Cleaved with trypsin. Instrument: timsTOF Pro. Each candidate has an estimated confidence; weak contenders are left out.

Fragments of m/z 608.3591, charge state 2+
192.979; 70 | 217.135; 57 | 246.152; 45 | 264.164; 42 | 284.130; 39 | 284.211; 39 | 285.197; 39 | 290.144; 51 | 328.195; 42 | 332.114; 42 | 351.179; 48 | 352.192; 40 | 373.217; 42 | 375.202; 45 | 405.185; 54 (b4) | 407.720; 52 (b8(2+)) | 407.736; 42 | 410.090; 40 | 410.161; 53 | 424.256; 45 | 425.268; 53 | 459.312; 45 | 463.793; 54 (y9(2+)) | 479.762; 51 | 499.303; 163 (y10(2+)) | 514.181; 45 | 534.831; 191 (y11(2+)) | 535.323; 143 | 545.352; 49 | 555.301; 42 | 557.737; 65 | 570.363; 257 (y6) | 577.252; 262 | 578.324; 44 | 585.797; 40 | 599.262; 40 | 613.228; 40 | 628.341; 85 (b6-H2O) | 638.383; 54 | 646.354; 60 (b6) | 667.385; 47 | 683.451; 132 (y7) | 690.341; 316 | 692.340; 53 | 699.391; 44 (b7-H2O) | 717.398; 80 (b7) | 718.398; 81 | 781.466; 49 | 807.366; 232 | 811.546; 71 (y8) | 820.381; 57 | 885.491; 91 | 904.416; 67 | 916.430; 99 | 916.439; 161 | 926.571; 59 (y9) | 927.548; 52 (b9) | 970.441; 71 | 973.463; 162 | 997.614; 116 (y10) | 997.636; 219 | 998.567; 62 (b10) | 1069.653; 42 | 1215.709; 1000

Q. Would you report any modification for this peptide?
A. No modification to report.

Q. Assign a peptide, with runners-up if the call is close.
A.
1. FAADKIAPIAAK [99%]

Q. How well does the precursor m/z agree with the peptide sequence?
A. Compared with the calculated m/z (608.3584), the error amounts to +1.1 ppm.